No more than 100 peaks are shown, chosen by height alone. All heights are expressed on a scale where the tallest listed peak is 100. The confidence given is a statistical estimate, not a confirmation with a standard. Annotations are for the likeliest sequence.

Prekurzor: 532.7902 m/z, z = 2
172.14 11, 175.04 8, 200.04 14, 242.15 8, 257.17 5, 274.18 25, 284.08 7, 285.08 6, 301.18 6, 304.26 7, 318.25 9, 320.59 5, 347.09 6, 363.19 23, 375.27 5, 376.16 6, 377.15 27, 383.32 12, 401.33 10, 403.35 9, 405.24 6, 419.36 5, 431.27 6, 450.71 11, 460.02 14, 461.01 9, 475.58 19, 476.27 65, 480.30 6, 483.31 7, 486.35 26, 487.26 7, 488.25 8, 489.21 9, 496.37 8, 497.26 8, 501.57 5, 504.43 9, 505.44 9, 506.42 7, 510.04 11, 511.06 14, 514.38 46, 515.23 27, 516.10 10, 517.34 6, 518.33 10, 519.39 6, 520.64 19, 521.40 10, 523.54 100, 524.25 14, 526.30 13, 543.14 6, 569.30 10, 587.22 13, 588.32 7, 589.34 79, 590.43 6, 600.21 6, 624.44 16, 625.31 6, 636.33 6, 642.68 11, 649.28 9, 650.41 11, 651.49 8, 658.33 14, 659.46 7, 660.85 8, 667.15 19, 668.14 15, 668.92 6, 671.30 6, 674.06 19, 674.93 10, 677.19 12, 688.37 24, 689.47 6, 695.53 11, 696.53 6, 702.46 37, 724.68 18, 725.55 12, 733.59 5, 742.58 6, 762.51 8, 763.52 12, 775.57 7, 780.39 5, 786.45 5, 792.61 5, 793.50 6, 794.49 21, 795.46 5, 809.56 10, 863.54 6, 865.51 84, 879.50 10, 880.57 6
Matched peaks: [(175.04, "y1 +R"), (377.15, "y3 +SD"), (476.27, "y4 +V"), (589.34, "y5 +L"), (702.46, "y6 +I"), (865.51, "y7 +Y"), (200.04, "b2 +[Carbamidomethyl]-AA"), (363.19, "b3 +Y"), (688.37, "b6 +ILV"), (775.57, "b7 +S"), (172.14, "a2"), (523.54, "prec-18^2"), (590.43, "y5 isotope"), (689.47, "b6 isotope")]
Peptide: [Carbamidomethyl]-AAYILVSDR
Chance of being right: 65%
Next best: nothing close

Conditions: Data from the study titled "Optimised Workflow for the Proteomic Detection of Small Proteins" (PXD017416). The sample was obtained from Bacillus subtilis subsp. subtilis str. 168. Conditions of this sample: strain: 168 trp+; material: cells; extract: trypsin digest; method: LTQ Orbitrap Elite, CID. Enzyme: trypsin. The fragmentation method was CID. MS2 resolution: low (0.5 m/z tolerance).